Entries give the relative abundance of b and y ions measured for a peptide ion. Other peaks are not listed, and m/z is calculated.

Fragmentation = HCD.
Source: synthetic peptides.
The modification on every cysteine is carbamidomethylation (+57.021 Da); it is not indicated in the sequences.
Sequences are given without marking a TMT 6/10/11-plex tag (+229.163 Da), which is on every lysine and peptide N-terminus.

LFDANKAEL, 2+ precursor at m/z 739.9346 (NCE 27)
(343.25 4299) b1
(490.32 1700) b2
(574.35 3401) b6^2
(605.35 10000) b3
(609.87 3899) b7^2
(674.39 9302) b8^2
(676.39 700) b4
(689.44 700) y4
(790.43 500) b5
(803.48 600) y5
(874.52 7700) y6
(989.55 1300) y7
(1136.61 2200) y8

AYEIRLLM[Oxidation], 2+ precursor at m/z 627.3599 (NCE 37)
(166.05 1899) y1
(279.14 600) y2
(301.21 2000) b1
(431.75 5801) b5^2
(464.27 1400) b2
(488.29 1700) b6^2
(544.84 3999) b7^2
(593.31 10000) b3
(661.41 1400) y5
(706.40 2000) b4
(790.45 400) y6
(862.50 300) b5
(953.51 600) y7

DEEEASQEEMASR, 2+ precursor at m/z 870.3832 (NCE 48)
(175.12 7798) y1
(262.15 2000) y2
(333.19 1400) y3
(345.20 8901) b1
(464.23 3501) y4
(474.24 5298) b2
(593.27 1700) y5
(603.28 7500) b3
(722.31 500) y6
(732.32 10000) b4
(803.36 5000) b5
(890.39 2000) b6
(937.40 500) y8
(1008.44 900) y9
(1018.45 600) b7
(1137.48 400) y10
(1147.50 800) b8

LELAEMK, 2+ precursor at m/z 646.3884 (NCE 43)
(343.25 5898) b1
(376.28 5098) y1
(472.30 10000) b2
(507.32 4299) y2
(585.38 4199) b3
(636.36 2200) y3
(656.42 3401) b4
(707.40 2700) y4
(785.46 3799) b5
(820.48 1700) y5
(916.50 800) b6
(949.52 1801) y6

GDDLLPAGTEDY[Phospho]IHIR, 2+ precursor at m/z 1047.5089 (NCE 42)
(175.12 1700) y1
(287.19 300) b1
(288.20 500) y2
(402.22 1500) b2
(425.26 600) y3
(517.25 10000) b3
(538.35 300) y4
(630.33 3000) b4
(743.41 1700) b5
(781.38 900) y5
(896.40 200) y6
(911.50 200) b7
(1183.51 200) y9
(1313.64 200) b11
(1351.60 400) y11
(1464.69 100) y12

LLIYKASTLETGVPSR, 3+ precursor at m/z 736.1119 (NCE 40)
(175.12 4600) y1
(258.15 200) y5^2
(262.15 400) y2
(343.25 10000) b1
(359.20 2900) y3
(456.34 7202) b2
(458.27 400) y4
(515.29 800) y5
(545.38 1200) b5^2
(569.42 3000) b3
(580.89 700) b6^2
(616.34 1500) y6
(624.41 800) b7^2
(674.93 600) b8^2
(731.48 300) b9^2
(732.49 1000) b4
(745.38 300) y7